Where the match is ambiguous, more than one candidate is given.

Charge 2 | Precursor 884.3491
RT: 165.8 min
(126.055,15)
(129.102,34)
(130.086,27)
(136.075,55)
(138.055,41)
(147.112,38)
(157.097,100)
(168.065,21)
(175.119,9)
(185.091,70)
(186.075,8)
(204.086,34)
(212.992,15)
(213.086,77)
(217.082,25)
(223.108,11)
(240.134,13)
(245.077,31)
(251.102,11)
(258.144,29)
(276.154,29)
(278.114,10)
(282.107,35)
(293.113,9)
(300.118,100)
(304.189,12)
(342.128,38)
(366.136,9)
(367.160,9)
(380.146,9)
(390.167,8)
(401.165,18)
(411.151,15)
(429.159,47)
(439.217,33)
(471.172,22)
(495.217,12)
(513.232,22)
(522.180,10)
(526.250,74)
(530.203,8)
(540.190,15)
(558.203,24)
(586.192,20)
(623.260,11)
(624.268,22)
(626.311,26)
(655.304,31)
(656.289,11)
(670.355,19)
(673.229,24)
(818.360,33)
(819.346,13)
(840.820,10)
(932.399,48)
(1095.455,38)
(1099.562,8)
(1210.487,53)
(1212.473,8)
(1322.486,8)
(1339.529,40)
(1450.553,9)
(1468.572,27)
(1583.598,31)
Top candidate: SPDEEDYNYESYEK
Confidence: very high, 99%
Not ruled out: n/a
Mods: none
Theoretical neutral mass: 1766.6795 Da
Precursor error: +2.3 ppm
Intensity explained: 76%
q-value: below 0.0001
Protein: Microtubule associated protein 1B (MAP1B, F6RH40)
Protein positions: 1752-1765
Measured neutral mass: 1766.684 Da
Annotated peaks:
157.097 a2
300.118 b3
213.086 int(PD)
526.250 y4
185.091 b2
136.075 imm. Y
1210.487 y9
932.399 y7
429.159 b4
1339.529 y10
1095.455 y8
147.112 y1
342.128 int(PDE)
282.107 b3-H2O
129.102 y1-H2O
439.217 y3
818.360 y6
245.077 int(DE)
1583.598 y12
276.154 y2
258.144 y2-H2O
130.086 y1-NH3
1468.572 y11
217.082 int(ES)
558.203 b5
673.229 b6
471.172 int(PDEE)
401.165 a4
540.190 b5-H2O
411.151 b4-H2O
251.102 int(SY)
223.108 int(SY-CO)
522.180 int(EDYN)
278.114 int(YN)
380.146 int(YES)
1450.553 y11-H2O
293.113 int(YE)

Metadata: The study's record names Callithrix jacchus and Mus musculus. Sample conditions: health: normal; time: adult; extract: postsynaptic density fraction. Enzyme used for proteolysis: trypsin. Instrument = Q Exactive HF-X; fragmentation = HCD.